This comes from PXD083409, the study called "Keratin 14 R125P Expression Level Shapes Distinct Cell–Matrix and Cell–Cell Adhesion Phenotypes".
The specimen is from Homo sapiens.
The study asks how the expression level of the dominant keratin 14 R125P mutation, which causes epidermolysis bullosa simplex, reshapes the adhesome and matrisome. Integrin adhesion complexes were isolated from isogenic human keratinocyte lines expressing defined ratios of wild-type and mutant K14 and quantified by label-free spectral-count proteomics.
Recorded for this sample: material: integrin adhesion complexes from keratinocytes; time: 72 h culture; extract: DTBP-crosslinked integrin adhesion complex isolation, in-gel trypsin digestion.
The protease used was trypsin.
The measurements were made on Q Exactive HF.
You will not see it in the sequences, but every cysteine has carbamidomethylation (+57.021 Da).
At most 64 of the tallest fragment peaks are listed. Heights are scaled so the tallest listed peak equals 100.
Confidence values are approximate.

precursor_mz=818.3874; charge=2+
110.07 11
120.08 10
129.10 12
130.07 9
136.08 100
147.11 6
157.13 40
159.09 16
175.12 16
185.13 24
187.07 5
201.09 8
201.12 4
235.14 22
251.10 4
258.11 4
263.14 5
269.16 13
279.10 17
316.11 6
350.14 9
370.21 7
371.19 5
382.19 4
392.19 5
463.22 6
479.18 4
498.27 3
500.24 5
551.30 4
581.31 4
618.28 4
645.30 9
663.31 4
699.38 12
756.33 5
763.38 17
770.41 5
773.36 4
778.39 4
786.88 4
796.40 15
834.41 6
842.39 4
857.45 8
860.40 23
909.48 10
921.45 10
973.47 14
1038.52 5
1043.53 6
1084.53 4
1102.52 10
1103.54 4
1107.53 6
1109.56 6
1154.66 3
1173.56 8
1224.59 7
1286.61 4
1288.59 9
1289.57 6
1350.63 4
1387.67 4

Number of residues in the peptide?
14 residues long.

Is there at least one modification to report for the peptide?
Yes, it is modified: oxidation on M10.

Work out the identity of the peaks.
269.16 y2 +HI, 370.21 y3 +T, 498.27 y4 +Q, 645.30 y5 +M[Oxidation], 773.36 y6 +Q, 860.40 y7 +S, 973.47 y8 +L, 1102.52 y9 +E, 1173.56 y10 +A, 1288.59 y11 +D, 185.13 b2 +AL, 463.22 b4 +YD, 663.31 b6 +AE, 581.31 y5-CH4SO, 756.33 y6-NH3, 796.40 y7-CH4SO, 842.39 y7-H2O, 909.48 y8-CH4SO, 1038.52 y9-CH4SO, 1084.53 y9-H2O, 1109.56 y10-CH4SO, 1224.59 y11-CH4SO, 157.13 a2, 187.07 internal DA, 201.09 internal AE, 201.12 internal LS, 251.10 internal YD-CO, 279.10 internal YD, 316.11 internal DAE, 350.14 internal YDA, 479.18 internal YDAE, 110.07 Imm-H, 136.08 Imm-Y

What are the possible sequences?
{"ALYDAELSQM[Oxidation]QTHI": "confident"}